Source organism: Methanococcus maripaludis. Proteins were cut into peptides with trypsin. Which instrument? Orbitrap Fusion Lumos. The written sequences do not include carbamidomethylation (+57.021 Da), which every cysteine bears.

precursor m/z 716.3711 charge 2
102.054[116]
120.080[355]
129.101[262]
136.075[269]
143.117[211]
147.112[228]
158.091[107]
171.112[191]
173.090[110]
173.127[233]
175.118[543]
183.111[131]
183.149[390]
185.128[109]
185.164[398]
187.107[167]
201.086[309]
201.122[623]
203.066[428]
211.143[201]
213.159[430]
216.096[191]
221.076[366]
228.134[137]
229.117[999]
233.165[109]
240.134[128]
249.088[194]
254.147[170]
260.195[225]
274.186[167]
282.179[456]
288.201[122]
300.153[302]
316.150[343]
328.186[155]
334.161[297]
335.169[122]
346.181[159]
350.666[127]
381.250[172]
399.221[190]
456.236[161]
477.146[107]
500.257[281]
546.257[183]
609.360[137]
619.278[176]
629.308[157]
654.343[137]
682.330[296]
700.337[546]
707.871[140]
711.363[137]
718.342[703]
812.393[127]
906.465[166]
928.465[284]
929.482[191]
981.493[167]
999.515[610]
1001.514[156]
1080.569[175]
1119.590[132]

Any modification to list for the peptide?
Yes, record oxidation on M5.

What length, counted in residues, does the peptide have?
It has 14 residues.

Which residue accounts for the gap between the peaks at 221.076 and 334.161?
Spacing 113.085 -> leucine or isoleucine (L/I), residue mass 113.084.

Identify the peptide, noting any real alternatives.
EAVVM(ox)TAPIAVLDS (near certain)

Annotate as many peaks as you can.
y2 221.076; y3 334.161; b2 201.086; b3 300.153; b4 399.221; b5 546.257; b7 718.342; b10 999.515; y2-H2O 203.066; y3-H2O 316.150; b7-CH4SO 654.343; b7-H2O 700.337; b10-H2O 981.493; b11-H2O 1080.569; a1 102.054; a2 173.090; int API 282.179; int VLD 328.186; int VVM(ox) 346.181; int PIAV 381.250; int PIAVLD 609.360

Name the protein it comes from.
S-layer protein (TIGR01564 family) (HNP87_001319, A0A7J9NJE2), residues 487 to 500 (other genes whose proteins hold it: 12).

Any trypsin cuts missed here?
Count: 0.

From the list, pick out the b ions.
b2, b3, b4, b5, b7 and b10.

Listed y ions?
y2 and y3.